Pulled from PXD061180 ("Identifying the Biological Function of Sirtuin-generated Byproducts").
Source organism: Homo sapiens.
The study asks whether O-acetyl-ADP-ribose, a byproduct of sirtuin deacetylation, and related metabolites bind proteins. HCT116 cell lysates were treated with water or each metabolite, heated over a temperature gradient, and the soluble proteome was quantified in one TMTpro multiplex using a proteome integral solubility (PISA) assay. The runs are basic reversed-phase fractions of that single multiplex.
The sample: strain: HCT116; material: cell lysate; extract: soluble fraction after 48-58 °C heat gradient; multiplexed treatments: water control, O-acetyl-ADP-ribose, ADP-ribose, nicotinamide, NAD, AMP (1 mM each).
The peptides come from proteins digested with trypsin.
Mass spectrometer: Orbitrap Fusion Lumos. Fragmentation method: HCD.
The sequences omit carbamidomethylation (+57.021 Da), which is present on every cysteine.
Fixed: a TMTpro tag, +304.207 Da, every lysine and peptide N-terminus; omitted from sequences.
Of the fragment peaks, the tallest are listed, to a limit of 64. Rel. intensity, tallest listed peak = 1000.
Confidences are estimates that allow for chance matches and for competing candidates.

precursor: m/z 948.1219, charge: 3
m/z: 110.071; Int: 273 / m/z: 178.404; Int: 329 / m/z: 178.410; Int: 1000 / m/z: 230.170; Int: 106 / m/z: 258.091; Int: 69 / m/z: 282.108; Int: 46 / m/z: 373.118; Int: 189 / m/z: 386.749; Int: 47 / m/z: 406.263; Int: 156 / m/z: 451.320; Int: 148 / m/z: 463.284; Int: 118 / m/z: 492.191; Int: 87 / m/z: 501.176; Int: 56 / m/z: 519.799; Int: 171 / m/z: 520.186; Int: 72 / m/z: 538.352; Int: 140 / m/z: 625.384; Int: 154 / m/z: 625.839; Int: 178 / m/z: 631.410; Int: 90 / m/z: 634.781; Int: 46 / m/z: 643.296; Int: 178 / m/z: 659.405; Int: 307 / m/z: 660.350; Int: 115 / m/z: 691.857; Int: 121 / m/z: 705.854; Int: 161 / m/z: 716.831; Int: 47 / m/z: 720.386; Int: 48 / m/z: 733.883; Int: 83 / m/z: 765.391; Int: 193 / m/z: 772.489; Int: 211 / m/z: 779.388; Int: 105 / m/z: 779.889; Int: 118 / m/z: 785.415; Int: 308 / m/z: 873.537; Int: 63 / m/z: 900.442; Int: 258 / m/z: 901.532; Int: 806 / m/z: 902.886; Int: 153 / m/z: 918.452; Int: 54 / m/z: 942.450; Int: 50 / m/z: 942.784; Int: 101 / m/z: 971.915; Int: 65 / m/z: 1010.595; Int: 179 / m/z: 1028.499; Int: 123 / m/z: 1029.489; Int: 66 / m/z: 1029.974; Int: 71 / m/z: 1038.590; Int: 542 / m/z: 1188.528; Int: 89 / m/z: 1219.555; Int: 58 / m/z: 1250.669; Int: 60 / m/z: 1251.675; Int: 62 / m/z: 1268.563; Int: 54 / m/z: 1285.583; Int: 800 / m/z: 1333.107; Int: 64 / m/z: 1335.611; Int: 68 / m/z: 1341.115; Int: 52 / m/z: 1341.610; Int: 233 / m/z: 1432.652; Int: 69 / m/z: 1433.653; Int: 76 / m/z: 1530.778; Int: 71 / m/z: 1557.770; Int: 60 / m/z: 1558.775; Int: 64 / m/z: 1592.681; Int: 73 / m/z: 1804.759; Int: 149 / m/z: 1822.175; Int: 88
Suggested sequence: TGPVLEHPDCFPCQDCSSK
Estimated confidence: very high
Theoretical neutral mass: 2841.3381 Da
Error: +2.0 ppm
Intensity explained: 70%
Bonds covered: 16 of 18
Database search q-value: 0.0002
Organism: Homo sapiens
Fragment matches:
m/z: 110.071; Int: 273 = Imm-H / m/z: 178.404; Int: 329 = unknown / m/z: 178.410; Int: 1000 = unknown / m/z: 230.170; Int: 106 = unknown / m/z: 258.091; Int: 69 = int. PC / m/z: 282.108; Int: 46 = unknown / m/z: 373.118; Int: 189 = int. PDC / m/z: 386.749; Int: 47 = unknown / m/z: 406.263; Int: 156 = b1 / m/z: 451.320; Int: 148 = y1 / m/z: 463.284; Int: 118 = b2 / m/z: 492.191; Int: 87 = unknown / m/z: 501.176; Int: 56 = int. PCQD / m/z: 519.799; Int: 171 = b7(2+) / m/z: 520.186; Int: 72 = int. PDCF / m/z: 538.352; Int: 140 = y2 / m/z: 625.384; Int: 154 = y3 / m/z: 625.839; Int: 178 = b9(2+) / m/z: 631.410; Int: 90 = a4 / m/z: 634.781; Int: 46 = y8-NH3(2+) / m/z: 643.296; Int: 178 = y8(2+) / m/z: 659.405; Int: 307 = b4 / m/z: 660.350; Int: 115 = unknown / m/z: 691.857; Int: 121 = unknown / m/z: 705.854; Int: 161 = b10(2+) / m/z: 716.831; Int: 47 = y9(2+) / m/z: 720.386; Int: 48 = unknown / m/z: 733.883; Int: 83 = unknown / m/z: 765.391; Int: 193 = unknown / m/z: 772.489; Int: 211 = b5 / m/z: 779.388; Int: 105 = b11(2+) / m/z: 779.889; Int: 118 = b11(2+)+i / m/z: 785.415; Int: 308 = y4 / m/z: 873.537; Int: 63 = a6 / m/z: 900.442; Int: 258 = y5 / m/z: 901.532; Int: 806 = b6 / m/z: 902.886; Int: 153 = y12(2+) / m/z: 918.452; Int: 54 = unknown / m/z: 942.450; Int: 50 = prec-NH3(3+) / m/z: 942.784; Int: 101 = prec-NH3(3+)+i / m/z: 971.915; Int: 65 = unknown / m/z: 1010.595; Int: 179 = a7 / m/z: 1028.499; Int: 123 = y6 / m/z: 1029.489; Int: 66 = unknown / m/z: 1029.974; Int: 71 = unknown / m/z: 1038.590; Int: 542 = b7 / m/z: 1188.528; Int: 89 = y7 / m/z: 1219.555; Int: 58 = unknown / m/z: 1250.669; Int: 60 = b9 / m/z: 1251.675; Int: 62 = b9+i / m/z: 1268.563; Int: 54 = y8-NH3 / m/z: 1285.583; Int: 800 = y8 / m/z: 1333.107; Int: 64 = unknown / m/z: 1335.611; Int: 68 = unknown / m/z: 1341.115; Int: 52 = unknown / m/z: 1341.610; Int: 233 = unknown / m/z: 1432.652; Int: 69 = y9 / m/z: 1433.653; Int: 76 = y9+i / m/z: 1530.778; Int: 71 = unknown / m/z: 1557.770; Int: 60 = b11 / m/z: 1558.775; Int: 64 = b11+i / m/z: 1592.681; Int: 73 = y10 / m/z: 1804.759; Int: 149 = y12 / m/z: 1822.175; Int: 88 = unknown